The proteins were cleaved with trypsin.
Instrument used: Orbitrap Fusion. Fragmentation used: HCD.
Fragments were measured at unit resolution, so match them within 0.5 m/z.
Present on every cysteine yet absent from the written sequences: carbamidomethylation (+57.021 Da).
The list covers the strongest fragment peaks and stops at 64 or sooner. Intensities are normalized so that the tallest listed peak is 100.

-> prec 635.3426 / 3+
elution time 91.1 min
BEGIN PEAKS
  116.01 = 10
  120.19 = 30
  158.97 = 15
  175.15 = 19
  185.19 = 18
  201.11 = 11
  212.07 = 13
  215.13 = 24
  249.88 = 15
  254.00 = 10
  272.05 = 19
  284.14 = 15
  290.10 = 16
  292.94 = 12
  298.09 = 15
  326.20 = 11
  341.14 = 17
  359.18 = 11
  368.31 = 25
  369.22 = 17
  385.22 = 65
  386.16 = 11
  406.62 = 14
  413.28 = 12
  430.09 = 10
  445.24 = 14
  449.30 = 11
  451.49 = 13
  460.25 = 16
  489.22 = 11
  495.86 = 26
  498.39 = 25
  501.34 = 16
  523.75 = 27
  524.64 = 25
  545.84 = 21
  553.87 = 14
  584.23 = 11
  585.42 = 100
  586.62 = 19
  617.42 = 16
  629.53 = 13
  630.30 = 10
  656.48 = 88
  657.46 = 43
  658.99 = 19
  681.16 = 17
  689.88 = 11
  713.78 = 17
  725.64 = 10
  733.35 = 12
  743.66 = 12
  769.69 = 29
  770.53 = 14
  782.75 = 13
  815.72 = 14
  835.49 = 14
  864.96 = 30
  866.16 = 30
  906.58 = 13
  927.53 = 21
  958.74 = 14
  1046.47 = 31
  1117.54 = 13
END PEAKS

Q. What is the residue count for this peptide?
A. A total of 19 residues.

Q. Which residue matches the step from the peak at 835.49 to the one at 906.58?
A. Between the peaks lies a gap of 71.09, matching alanine (A), for which the residue mass is 71.04.

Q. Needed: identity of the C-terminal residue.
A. That is arginine (R).

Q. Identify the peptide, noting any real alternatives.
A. LTFSGEAEAASALASIPIR
Confidence in the match: very high

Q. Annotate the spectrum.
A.
585.42 → y5
656.48 → y6
385.22 → y3
657.46 → y6 isotope
1046.47 → b11-H2O
120.19 → Imm-F
523.75 → b11-H2O++
498.39 → y4
368.31 → y3-NH3
215.13 → b2
927.53 → y9
175.15 → y1
249.88 → y4++
835.49 → b8
1117.54 → b12-H2O
629.53 → prec-H2O+++
906.58 → b9
449.30 → b4
386.16 → y3 isotope

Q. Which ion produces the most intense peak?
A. The peak at m/z 585.42 is y5: the last 5 residues (SIPIR), charge 1+.

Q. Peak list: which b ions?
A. b2, b4, b8 and b9.